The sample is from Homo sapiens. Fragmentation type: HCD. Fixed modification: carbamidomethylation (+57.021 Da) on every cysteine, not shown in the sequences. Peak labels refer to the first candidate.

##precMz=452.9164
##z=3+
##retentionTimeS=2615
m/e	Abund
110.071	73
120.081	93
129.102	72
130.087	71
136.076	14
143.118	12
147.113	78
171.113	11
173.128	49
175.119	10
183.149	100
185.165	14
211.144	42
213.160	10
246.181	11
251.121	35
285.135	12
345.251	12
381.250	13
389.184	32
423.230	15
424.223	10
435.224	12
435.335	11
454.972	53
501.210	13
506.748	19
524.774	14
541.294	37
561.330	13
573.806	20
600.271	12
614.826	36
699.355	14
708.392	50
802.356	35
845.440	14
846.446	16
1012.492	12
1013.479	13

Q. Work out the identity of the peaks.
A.
| m/z | ion |
|---|---|
| 147.113 | y1 |
| 246.181 | y2 |
| 345.251 | y3 |
| 173.128 | y3^2 |
| 708.392 | y6 |
| 423.230 | y7^2 |
| 573.806 | y10^2 |
| 211.144 | b2 |
| 381.250 | b4 |
| 1012.492 | b9 |
| 506.748 | b9^2 |
| 129.102 | y1-H2O |
| 130.087 | y1-NH3 |
| 183.149 | a2 |
| 143.118 | int VA-CO |
| 171.113 | int VA |
| 185.165 | int LV-CO |
| 213.160 | int LV |
| 285.135 | int HF |
| 501.210 | int HFTD |
| 110.071 | Imm-H |
| 120.081 | Imm-F |

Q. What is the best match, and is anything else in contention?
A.
1. PLVAMHFTDVVK - almost certain, 99%